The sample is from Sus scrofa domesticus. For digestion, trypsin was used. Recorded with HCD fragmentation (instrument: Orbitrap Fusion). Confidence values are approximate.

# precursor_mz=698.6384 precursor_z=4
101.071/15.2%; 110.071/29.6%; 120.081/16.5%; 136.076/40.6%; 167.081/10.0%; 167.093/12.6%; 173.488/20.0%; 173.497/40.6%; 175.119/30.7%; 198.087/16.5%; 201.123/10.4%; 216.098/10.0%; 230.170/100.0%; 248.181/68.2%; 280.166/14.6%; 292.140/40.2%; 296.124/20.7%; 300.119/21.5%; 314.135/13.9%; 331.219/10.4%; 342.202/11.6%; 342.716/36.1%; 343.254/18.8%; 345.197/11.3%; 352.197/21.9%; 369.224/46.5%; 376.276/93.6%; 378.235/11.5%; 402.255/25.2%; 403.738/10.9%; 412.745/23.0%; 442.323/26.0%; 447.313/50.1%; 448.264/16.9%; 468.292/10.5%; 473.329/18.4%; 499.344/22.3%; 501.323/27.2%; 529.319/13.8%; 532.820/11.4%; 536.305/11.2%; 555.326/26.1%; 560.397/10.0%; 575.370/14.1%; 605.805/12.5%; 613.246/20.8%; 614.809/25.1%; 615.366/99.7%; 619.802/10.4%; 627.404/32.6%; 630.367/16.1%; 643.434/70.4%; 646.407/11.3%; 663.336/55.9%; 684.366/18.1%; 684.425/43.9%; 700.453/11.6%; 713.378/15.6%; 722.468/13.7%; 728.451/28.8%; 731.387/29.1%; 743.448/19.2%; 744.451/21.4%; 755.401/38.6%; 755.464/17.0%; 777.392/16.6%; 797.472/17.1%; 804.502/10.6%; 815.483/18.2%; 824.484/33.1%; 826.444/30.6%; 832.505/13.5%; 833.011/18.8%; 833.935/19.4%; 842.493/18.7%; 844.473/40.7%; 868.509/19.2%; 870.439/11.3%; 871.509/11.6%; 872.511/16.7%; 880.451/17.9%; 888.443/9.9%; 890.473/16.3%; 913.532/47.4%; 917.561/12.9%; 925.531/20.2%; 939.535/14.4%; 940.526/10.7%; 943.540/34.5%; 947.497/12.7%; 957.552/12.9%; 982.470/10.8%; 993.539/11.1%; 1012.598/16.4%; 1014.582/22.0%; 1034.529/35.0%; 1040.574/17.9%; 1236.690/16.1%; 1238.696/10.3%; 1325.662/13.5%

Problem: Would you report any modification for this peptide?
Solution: Yes - a TMT 6/10/11-plex tag on the N-terminus, carbamidomethylation on H15 and a TMT 6/10/11-plex tag on K23.

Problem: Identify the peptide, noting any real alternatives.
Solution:
#1 (tmt)-LVGQGASAVLLDLPH(cam)SDGEAQAK(tmt) - probable

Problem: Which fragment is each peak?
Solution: 230.170 is intact tag, 376.276 is y1, 663.336 is y10++, 447.313 is y2, 913.532 is b8, 684.425 is b5, 1034.529 is y8, 824.484 is b7-H2O, 627.404 is b4, 110.071 is imm. H, 442.323 is b2, 614.809 is y9++, 499.344 is b3, 833.935 is y13++, 343.254 is b1, 842.493 is b7, 755.464 is b6, 777.392 is y12++, 198.087 is GAS-H2O internal, 1012.598 is b9, 890.473 is y14++, 101.071 is imm. Q, 575.370 is y3, 1325.662 is y10, 947.497 is y7, 605.805 is y9-H2O++, 342.202 is LLD internal, 646.407 is y4, 216.098 is GAS internal

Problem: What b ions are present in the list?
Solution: b1, b2, b3, b4, b5, b6, b7, b8 and b9.

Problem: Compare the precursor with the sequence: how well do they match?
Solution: The theoretical m/z is 698.6393, which gives an error of -1.3 ppm.

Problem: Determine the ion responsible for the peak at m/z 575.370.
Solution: The signal at m/z 575.370 corresponds to y3, namely the last 3 residues (QAK), charge 1+.